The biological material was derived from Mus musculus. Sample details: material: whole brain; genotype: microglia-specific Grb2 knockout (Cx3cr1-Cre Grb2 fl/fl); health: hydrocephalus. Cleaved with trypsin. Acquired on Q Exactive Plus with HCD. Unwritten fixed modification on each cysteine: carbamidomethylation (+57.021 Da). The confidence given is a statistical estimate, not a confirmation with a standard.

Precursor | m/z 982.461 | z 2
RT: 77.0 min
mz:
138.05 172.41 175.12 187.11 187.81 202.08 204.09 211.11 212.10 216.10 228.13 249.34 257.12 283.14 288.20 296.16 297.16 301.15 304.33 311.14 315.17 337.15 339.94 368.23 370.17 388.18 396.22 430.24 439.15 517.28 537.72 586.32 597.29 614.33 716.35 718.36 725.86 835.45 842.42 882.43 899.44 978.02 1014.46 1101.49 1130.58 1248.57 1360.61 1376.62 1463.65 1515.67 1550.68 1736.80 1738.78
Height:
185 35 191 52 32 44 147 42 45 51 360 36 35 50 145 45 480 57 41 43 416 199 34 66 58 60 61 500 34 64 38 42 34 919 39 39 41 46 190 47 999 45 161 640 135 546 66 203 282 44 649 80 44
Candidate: INSVSSQFSDGPMPSPSAR - 99%
Modified residues: none | Calculated mass: 1962.9105 Da | Bond coverage: 14 of 18 | From protein: Receptor-type tyrosine-protein phosphatase N2 (Ptprn2, P80560) | Protein positions: 676-694 | Observed mass: 1962.907 Da | Order not shown by the fragments: I1-N2, P12-M13, P16-A18
Peak annotations: 175.12 [y1 +R], 430.24 [y4 +PSA], 517.28 [y5 +S], 614.33 [y6 +P], 842.42 [y8 +PM], 899.44 [y9 +G], 1014.46 [y10 +D], 1101.49 [y11 +S], 1248.57 [y12 +F], 1376.62 [y13 +Q], 1463.65 [y14 +S], 1550.68 [y15 +S], 1736.80 [y17 +SV], 228.13 [b2 +IN], 315.17 [b3 +S], 716.35 [b7], 211.11 [b2-NH3], 297.16 [b3-H2O], 396.22 [b4-H2O], 187.11 [int SV], 202.08 [int NS], 216.10 [int SQ], 283.14 [int NSV-H2O], 301.15 [int NSV], 388.18 [int NSVS]